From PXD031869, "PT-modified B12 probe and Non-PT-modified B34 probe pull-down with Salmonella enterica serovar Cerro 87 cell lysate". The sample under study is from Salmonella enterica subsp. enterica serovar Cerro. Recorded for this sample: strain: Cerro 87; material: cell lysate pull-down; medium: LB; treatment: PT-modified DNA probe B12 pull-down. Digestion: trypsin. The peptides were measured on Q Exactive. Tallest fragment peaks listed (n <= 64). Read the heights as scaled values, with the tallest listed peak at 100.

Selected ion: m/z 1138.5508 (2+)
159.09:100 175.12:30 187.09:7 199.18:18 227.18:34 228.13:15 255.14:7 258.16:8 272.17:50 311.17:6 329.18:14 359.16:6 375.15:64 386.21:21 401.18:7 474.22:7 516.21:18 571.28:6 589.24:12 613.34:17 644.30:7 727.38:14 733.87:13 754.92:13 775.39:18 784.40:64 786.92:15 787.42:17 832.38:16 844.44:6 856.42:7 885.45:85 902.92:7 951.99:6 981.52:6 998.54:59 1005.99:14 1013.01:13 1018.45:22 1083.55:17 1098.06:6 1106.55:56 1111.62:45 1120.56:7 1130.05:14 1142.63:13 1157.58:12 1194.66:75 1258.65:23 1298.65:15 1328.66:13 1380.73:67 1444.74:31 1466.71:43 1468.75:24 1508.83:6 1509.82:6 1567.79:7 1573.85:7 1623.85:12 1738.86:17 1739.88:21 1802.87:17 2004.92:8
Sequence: GMWVDDKWM(ox)LLTGNNLNPR
Confidence: confident
Chemical formula: C100H154N28O29S2
Mass error: -0.3 ppm
Explained intensity: 75%
Order not fixed by the main ion series: G1-W3, N15-L16
Fragment assignments:
imm. W 159.09
y1 175.12
internal LL-CO 199.18
internal LL 227.18
internal NL 228.13
y2-NH3 255.14
y2 272.17
internal DDK 359.16
b3 375.15
y3 386.21
internal WVD 401.18
b4 474.22
internal WVDD 516.21
b5 589.24
y5 613.34
y6 727.38
y13-CH4SO++ 754.92
y7 784.40
y13++ 786.92
y13++ M+1 787.42
y14++ 844.44
y8 885.45
y9-NH3 981.52
y9 998.54
b8 1018.45
precursor-CH4SO++ 1106.55
y10 1111.62
precursor-NH3++ 1130.05
y11-CH4SO 1194.66
y11 1258.65
y12-CH4SO 1380.73
y12 1444.74
y13-CH4SO 1508.83
y13-CH4SO M+1 1509.82
y14-CH4SO 1623.85
y15 1802.87
b17 2004.92